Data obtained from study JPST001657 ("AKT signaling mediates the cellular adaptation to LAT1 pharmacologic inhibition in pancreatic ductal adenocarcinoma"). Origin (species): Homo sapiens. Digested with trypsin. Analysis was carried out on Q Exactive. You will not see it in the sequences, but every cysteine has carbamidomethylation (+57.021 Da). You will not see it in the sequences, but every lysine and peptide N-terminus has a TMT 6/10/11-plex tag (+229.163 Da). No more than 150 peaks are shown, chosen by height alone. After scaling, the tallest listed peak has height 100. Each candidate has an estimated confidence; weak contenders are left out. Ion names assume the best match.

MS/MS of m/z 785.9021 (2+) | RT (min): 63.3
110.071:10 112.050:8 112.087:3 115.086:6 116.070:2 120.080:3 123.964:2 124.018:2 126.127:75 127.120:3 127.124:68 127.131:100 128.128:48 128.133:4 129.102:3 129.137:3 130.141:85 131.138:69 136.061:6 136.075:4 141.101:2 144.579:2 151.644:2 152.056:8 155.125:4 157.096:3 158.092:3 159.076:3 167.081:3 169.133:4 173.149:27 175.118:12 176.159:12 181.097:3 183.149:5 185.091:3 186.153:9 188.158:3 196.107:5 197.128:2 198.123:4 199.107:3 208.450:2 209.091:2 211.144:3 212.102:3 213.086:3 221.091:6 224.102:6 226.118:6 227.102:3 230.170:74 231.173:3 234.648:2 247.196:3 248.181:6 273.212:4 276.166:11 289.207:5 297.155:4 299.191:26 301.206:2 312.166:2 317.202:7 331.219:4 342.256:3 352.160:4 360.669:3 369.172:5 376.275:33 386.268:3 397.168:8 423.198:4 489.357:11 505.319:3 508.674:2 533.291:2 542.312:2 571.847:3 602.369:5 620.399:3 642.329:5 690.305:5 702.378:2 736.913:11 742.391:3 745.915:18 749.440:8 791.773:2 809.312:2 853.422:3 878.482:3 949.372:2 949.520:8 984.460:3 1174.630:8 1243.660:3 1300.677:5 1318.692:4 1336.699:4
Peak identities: 127.13 is tag reporter, 130.14 is tag reporter, 126.13 is tag reporter, 230.17 is cleaved tag, 131.14 is tag reporter, 127.12 is tag reporter, 128.13 is tag reporter, 376.28 is y1, 736.91 is parent-H3PO4²⁺, 489.36 is y2, 949.52 is y6, 749.44 is y4, 1174.63 is y8, 397.17 is b1, 369.17 is a1, 128.13 is tag reporter, 878.48 is y5, 620.40 is y3, 127.12 is tag reporter, 853.42 is b6-H3PO4, 984.46 is b7-H3PO4, 129.14 is tag reporter, 231.17 is cleaved tag 13C
Suggested sequence: S(+79.97)PQAEEMLK, probability 99%
Modified residues: phosphorylation on S1 | Elemental formula: C59[13C]8H114N13[15N]2O23PS | Monoisotopic mass: 1569.7879 Da | Precursor mass error: +1.1 ppm | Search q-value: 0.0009 | Stretches of unproven order: P2-Q3